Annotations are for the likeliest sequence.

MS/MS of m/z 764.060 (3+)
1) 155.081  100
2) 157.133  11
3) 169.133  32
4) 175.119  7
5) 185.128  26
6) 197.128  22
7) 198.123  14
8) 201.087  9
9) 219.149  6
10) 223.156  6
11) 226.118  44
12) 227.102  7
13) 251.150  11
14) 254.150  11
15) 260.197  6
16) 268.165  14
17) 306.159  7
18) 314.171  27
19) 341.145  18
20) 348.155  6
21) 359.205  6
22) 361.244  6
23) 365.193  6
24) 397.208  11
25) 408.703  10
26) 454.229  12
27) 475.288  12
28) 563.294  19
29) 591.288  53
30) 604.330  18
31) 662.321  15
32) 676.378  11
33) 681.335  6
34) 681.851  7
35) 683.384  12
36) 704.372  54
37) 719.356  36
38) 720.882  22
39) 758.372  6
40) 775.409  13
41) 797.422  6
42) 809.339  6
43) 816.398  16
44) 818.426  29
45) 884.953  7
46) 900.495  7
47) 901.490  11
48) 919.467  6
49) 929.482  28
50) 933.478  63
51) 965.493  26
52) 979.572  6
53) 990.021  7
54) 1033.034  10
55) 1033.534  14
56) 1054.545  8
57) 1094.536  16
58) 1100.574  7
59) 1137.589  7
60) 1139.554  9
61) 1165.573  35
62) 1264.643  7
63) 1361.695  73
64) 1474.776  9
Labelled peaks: 260.20 -> y(2)+ +IK, 361.24 -> y(3)+ +T, 475.29 -> y(4)+ +N, 604.33 -> y(5)+ +E, 719.36 -> y(6)+ +D, 818.43 -> y(7)+ +V, 965.49 -> y(8)+ +F, 1094.54 -> y(9)+ +E, 1165.57 -> y(10)+ +A, 1264.64 -> y(11)+ +V, 1361.70 -> y(12)+ +P, 1474.78 -> y(13)+ +I, 1033.03 -> y(18)++, 155.08 -> b(2)+ +GP, 226.12 -> b(3)+ +A, 816.40 -> b(8)+, 408.70 -> b(8)++, 929.48 -> b(9)+ +I, 797.42 -> y(14)-H2O++, 198.12 -> a(3)+, 901.49 -> a(9)+, 169.13 -> int(PV-CO), 197.13 -> int(PV), 201.09 -> int(AE), 223.16 -> int(LH-CO), 227.10 -> int(PE), 251.15 -> int(LH), 268.17 -> int(PVA), 341.15 -> int(PEN), 348.16 -> int(AEF), 365.19 -> int(NLH), 397.21 -> int(PVAE), 454.23 -> int(PENL), 591.29 -> int(PENLH), 704.37 -> int(PENLHI), 1033.53 -> y(18)++ iso1
Top candidate: GPAPENLHIPVAEFVDENTIK
Chance of being right: 99%
Lower-ranked matches: none
Mods: none | Formula: C103H160N26O33 | Calculated monoisotopic mass: 2289.1641 Da | Explained intensity: 70% | Organism: Ruegeria pomeroyi | Neutral mass: 2289.158 Da | Residues whose order the peaks leave open: G1-P2, P4-H8, I20-K21

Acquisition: The study covers Alteromonas macleodii and Ruegeria pomeroyi DSS-3. Recorded for this sample: strain: DSS-3; material: cells; medium: glucose + acetate. Proteolytic enzyme: trypsin. Tandem mass spectra were obtained on Orbitrap Fusion.